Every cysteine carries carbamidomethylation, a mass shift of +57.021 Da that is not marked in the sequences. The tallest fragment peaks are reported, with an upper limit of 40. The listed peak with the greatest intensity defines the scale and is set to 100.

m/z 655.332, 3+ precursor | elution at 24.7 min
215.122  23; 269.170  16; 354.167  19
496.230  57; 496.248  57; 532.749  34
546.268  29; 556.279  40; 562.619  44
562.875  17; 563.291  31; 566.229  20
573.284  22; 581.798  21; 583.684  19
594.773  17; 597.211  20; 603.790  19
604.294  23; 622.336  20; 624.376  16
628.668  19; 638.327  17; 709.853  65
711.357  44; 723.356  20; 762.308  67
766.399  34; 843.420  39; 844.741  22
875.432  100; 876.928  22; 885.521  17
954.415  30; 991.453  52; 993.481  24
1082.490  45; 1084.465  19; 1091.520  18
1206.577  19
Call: TLM[+15.9949]ALGSLAVTKN[+0.9840]DGHYR
Est. probability: 50%
Close rivals: TLM[+15.9949]ALGSLAVTKNDGHYR[+0.9840], 5%
Same sequence; the site is what is uncertain.
Identified fragments (top candidate): 762.308 is y6, 991.453 is y8 +TK, 496.230 is y8++, 709.853 is y13++, 766.399 is y14++ +L, 875.432 is y16++ +M[+15.9949]A

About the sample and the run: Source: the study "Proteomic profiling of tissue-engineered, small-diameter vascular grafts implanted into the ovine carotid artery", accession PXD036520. Sample source (organism): Ovis aries. The protease used was trypsin. MS/MS acquired on timsTOF Pro.